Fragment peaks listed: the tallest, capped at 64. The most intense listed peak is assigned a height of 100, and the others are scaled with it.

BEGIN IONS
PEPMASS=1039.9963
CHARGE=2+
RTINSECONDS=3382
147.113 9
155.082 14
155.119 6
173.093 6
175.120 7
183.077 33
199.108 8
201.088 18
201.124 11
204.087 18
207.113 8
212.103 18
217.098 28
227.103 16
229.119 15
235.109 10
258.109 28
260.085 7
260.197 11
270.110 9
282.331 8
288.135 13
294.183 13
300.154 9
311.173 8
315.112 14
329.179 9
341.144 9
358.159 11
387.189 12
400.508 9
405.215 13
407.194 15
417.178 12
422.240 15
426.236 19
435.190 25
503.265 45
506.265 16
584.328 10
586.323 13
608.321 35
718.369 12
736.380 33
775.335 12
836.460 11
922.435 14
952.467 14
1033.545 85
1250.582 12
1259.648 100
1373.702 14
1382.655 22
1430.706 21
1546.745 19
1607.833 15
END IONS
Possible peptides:
  FSAEVDGNPEPTVQWQFK - near certain, 99%
PTMs: none | Calculated monoisotopic mass: 2077.9745 Da | Cleavages seen: 11 of 17
Peak annotations: 147.113 y1, 173.093 internal AE-CO, 183.077 internal AE-H2O, 199.108 internal PT, 201.088 internal AE, 201.124 internal TV, 207.113 a2, 212.103 internal NP, 217.098 b2-H2O, 227.103 internal PE, 229.119 internal EV, 235.109 b2, 288.135 b3-H2O, 294.183 y2, 300.154 internal AEV, 341.144 internal NPE, 387.189 internal SAEV, 405.215 y3-NH3, 407.194 a4, 417.178 b4-H2O, 422.240 y3, 426.236 internal PTVQ, 435.190 b4, 608.321 y4, 736.380 y5, 1033.545 y8, 1259.648 y10, 1373.702 y11, 1430.706 y12

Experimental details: The peptides result from digestion with trypsin. Fragmentation type: HCD.